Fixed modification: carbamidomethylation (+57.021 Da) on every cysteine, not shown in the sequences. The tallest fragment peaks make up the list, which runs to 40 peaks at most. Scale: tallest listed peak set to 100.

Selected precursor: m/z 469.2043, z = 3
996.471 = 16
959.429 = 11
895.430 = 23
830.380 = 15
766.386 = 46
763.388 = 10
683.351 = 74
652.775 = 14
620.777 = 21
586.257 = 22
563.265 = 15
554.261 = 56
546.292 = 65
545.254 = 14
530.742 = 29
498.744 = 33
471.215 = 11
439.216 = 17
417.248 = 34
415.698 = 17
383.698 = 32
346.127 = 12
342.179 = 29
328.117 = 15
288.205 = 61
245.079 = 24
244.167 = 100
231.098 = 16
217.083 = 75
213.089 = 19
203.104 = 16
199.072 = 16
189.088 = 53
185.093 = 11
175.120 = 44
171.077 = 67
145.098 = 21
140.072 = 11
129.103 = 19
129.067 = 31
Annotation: y1 175.12 | y2 288.21 | y3 417.25 | y4 546.29 | y5 683.35 | y5++ 342.18 | y6 830.38 | y6++ 415.70 | y7 959.43 | y8++ 530.74 | y10++ 652.78 | b2 217.08 | b3 346.13 | y6-CH4SO 766.39 | y6-CH4SO++ 383.70 | y7-CH4SO 895.43 | y7-H2O++ 471.22 | y8-CH4SO++ 498.74 | y9-H2O++ 586.26 | y10-CH4SO++ 620.78 | b2-H2O 199.07 | b3-H2O 328.12 | a2 189.09 | int. ET-CO 203.10 | int. ET-H2O 213.09 | int. ET 231.10 | int. DE 245.08
First choice: TDETEM(+15.99)HEELR (99%)
Modifications: oxidation on M6; Elemental formula: C55H88N16O25S; Monoisotopic mass: 1404.5827 Da; Precursor mass error: +5.9 ppm; Matched intensity: 68%; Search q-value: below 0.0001; Precursor neutral mass: 1404.591 Da; Residues whose order the peaks leave open: none

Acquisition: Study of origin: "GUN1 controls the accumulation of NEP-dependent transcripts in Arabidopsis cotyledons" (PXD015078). Sample origin: Arabidopsis thaliana. The sample: strain: Col-0; genotype: wild type; material: seedlings (cotyledons); treatment: lincomycin; time: 6 days after sowing; extract: soluble protein fraction. Digestion: trypsin. Data were collected on Q Exactive.